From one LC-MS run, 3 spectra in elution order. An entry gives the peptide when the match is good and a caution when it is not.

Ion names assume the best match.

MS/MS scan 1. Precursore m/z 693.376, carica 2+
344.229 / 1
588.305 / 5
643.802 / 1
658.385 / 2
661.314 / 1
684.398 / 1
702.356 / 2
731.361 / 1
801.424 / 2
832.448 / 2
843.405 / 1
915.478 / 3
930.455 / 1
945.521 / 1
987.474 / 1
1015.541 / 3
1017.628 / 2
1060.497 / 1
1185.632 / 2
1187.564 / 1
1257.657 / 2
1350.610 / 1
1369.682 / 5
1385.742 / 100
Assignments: y5 588.305; y6 702.356; y7 801.424; y8 915.478; y12 1257.657; b7 684.398
Putative peptide: KGSVVNVNPTNTR
Est. probability: 90%
Theoretical neutral mass: 1384.7423 Da
Share of listed intensity explained: 10%
Cleavages seen: 5 of 12
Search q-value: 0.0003

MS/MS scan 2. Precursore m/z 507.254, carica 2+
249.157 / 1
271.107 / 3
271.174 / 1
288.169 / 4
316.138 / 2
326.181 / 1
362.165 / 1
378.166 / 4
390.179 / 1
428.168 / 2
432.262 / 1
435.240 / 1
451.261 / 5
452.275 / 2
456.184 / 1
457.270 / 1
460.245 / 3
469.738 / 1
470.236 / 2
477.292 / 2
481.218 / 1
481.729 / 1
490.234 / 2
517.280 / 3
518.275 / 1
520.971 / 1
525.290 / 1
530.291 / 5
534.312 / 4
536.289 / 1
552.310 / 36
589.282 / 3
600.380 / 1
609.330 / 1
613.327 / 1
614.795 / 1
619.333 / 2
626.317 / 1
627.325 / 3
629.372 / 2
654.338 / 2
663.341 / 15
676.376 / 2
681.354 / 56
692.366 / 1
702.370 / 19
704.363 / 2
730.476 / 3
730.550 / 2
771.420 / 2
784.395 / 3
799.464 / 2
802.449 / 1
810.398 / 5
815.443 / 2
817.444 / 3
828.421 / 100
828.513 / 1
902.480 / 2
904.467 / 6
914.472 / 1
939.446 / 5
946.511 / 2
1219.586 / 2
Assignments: y3 451.261; y4 552.310; y5 681.354; y6 828.421; y2-NH3 271.174; y4-H2O 534.312; y5-H2O 663.341; y7-NH3 939.446; y7-H2O^2 469.738; y7-NH3^2 470.236; internal FET 378.166
Putative peptide: GQFETYLR
Est. probability: 98%
Theoretical neutral mass: 1012.4978 Da
Share of listed intensity explained: 65%
Cleavages seen: 4 of 7
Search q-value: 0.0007
Source protein: Acid ceramidase (ASAH1, Q13510)

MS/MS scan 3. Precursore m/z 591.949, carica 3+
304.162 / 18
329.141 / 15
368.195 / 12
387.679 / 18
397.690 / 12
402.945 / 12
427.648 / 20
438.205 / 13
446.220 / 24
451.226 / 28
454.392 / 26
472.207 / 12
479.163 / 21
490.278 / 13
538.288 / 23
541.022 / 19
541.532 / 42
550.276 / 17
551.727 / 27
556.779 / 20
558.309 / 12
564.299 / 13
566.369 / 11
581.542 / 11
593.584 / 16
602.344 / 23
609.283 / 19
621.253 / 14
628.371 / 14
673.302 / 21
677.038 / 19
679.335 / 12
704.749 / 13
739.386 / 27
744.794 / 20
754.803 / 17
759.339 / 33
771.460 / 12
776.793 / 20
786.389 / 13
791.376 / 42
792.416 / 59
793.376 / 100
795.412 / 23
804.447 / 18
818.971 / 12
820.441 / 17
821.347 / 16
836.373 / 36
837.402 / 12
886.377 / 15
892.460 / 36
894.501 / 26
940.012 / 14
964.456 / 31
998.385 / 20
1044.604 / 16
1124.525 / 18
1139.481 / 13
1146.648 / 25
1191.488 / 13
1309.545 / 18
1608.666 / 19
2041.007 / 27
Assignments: y2 304.162; y3 451.226; y5 679.335; y6 793.376
Putative peptide: AMGIM[Oxidation]NSFLNDIFER
Est. probability: 55%
Next best: AM[Oxidation]GIMNSFLNDIFER (35%)
Too few site-determining ions to place the modification firmly.

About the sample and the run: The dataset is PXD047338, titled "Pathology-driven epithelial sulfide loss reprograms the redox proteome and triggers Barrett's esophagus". Biological source: Homo sapiens. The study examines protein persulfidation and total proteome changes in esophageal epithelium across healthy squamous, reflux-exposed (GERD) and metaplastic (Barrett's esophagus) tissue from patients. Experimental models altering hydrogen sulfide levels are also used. Experimental condition: material: esophageal biopsy. Digestion was done with trypsin. Instrument for these spectra: timsTOF Pro 2.